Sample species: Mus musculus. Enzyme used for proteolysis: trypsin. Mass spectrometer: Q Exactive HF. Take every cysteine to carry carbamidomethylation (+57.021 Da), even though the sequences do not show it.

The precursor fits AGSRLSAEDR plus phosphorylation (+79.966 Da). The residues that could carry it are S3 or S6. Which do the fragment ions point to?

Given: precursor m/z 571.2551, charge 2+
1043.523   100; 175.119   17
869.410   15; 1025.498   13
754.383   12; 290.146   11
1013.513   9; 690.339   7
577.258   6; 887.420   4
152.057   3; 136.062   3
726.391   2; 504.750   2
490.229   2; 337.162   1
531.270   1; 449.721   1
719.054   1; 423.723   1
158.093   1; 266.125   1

S3 is the modified position, so the peptide reads AGS(+79.97)RLSAEDR. On the basis of y_7^2+ at 423.723, y_5 at 577.258 and y_6 at 690.339, the site that fits is S3, not S6.

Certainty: 0.99
Interpreted peaks: 158.093 y_1-17, 175.119 y_1, 290.146 y_2, 337.162 y_6-17^2+, 423.723 y_7^2+, 490.229 y_4, 577.258 y_5, 690.339 y_6, 754.383 b_8-98, 869.410 b_9-98